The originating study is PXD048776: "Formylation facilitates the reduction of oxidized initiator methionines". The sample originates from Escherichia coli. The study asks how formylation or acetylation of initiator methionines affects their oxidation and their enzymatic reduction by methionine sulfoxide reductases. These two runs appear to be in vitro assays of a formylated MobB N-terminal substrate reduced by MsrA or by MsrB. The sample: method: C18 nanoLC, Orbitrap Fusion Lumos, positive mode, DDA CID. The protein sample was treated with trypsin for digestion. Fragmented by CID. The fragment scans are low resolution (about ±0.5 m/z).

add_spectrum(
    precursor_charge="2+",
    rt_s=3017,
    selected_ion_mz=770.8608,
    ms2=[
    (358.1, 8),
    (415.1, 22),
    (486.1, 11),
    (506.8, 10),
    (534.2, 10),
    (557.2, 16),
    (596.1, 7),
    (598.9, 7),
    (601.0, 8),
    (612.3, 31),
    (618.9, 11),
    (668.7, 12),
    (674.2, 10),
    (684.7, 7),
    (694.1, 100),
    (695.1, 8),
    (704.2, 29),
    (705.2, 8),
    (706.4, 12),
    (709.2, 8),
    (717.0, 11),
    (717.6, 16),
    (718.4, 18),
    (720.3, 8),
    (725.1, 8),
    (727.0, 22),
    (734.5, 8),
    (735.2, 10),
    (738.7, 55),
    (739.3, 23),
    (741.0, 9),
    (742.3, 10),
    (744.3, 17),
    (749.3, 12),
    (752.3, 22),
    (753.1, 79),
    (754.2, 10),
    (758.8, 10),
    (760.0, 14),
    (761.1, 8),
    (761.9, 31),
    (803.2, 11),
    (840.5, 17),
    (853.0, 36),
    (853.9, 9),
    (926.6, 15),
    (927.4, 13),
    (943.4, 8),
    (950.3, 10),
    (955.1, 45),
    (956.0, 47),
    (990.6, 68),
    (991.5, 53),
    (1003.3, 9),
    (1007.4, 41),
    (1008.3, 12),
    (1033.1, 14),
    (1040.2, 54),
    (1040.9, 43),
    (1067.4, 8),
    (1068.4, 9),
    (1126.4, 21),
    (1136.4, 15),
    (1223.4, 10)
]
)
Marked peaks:
1007.4 y11
612.3 y13²⁺
761.9 p-H2O²⁺
704.2 y8
415.1 y5
1126.4 b11
557.2 y7
1136.4 y12
1008.3 y11+i
486.1 y6
803.2 y9
950.3 y10
534.2 b5
1223.4 y13
358.1 y4
705.2 y8+i
720.3 b7-H2O
Proposed sequence: FGISEGM[Oxidation]VM[Oxidation]AAGPGGK
Confidence in the match: near certain
Modifications: oxidation on M7 and oxidation on M9
Molecular formula: C65H105N17O22S2
Precursor mass error: +0.6 ppm
Explained intensity: 22%
From protein: Methionine--tRNA ligase (metG, Q8X7E7)
Observed mass: 1539.707 Da
Order not shown by the fragments: F1-I3, P13-K16